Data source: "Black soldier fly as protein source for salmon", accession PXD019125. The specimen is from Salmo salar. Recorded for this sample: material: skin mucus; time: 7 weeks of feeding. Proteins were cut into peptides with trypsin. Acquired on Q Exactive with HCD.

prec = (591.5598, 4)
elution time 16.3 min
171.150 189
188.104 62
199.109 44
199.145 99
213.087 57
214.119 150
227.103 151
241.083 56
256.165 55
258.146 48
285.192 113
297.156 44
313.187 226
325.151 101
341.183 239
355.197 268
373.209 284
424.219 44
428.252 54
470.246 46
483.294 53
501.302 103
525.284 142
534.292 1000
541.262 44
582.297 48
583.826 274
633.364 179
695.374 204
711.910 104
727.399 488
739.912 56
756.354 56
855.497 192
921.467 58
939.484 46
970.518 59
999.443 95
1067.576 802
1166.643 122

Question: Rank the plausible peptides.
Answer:
1) NTKGPEEEGGVVVPDKPEKPEK - 99%

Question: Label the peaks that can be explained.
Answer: {"internal VV-CO": 171.150, "a2": 188.104, "internal PE-CO": 199.109, "internal VV": 199.145, "internal PD": 213.087, "internal GGV": 214.119, "internal PE": 227.103, "internal GVV": 256.165, "y2-H2O": 258.146, "internal GGVV": 313.187, "internal PDK": 341.183, "y3-H2O": 355.197, "y3": 373.209, "y7^2": 428.252, "y4-H2O": 483.294, "y4": 501.302, "y9-H2O^2": 525.284, "y9^2": 534.292, "y10^2": 583.826, "y11^2": 633.364, "internal PDKPEK": 695.374, "y6": 727.399, "y14^2": 739.912, "b7": 756.354, "y7": 855.497, "y8": 970.518, "b10": 999.443, "y9": 1067.576, "y10": 1166.643}

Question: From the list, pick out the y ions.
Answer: y3, y4, y6, y7, y8, y9, y10, y11 and y14.